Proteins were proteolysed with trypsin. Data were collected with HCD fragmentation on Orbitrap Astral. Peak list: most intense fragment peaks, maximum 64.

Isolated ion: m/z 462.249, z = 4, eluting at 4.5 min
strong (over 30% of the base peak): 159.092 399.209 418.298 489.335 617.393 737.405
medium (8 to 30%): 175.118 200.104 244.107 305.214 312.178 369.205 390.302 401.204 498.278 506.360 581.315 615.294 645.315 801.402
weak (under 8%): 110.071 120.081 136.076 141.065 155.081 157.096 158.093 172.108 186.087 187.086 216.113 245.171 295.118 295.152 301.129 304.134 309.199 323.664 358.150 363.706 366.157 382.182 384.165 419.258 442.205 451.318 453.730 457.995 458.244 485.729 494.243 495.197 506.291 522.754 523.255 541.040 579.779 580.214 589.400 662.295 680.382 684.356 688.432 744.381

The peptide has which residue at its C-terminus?
It is arginine (R).

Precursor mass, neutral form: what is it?
1844.967 Da. Working: subtract the proton mass 1.00728 from the m/z, then multiply by 4.

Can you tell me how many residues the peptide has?
It contains 14 residues.

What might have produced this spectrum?
1. [+304.2071]-LAQANGWGVM[+15.9949]VSHR (confidence 99%)

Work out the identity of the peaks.
110.071 -> imm H, 157.096 -> int(GV), 158.093 -> y1-NH3, 159.092 -> imm W, 172.108 -> int(AQ-CO), 175.118 -> y1, 186.087 -> int(AN), 200.104 -> int(AQ), 216.113 -> int(GW-CO), 244.107 -> int(GW), 295.152 -> y2-NH3, 301.129 -> int(GWG), 304.134 -> int(GVM[+15.9949]), 305.214 -> cleaved tag, 312.178 -> y2, 358.150 -> int(NGW), 369.205 -> y7-CH4SO++, 382.182 -> y3-NH3, 390.302 -> a1, 399.209 -> y3, 401.204 -> y7++, 418.298 -> b1, 457.995 -> precursor-NH3++++, 458.244 -> precursor-NH3++++ iso1, 485.729 -> y8-NH3++, 489.335 -> b2, 494.243 -> y8++, 498.278 -> y4, 522.754 -> y9++, 579.779 -> y10++, 581.315 -> y5-CH4SO, 589.400 -> a3, 615.294 -> y11++, 617.393 -> b3, 645.315 -> y5, 680.382 -> y6-CH4SO, 688.432 -> b4, 737.405 -> y7-CH4SO, 744.381 -> y6, 801.402 -> y7

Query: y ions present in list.
y1, y2, y3, y4, y5, y6, y7, y8, y9, y10 and y11.

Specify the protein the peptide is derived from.
Alpha-enolase (ENO1, P06733), residues 359 to 372.

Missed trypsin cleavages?
No missed cleavages.

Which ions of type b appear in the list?
b1, b2, b3 and b4.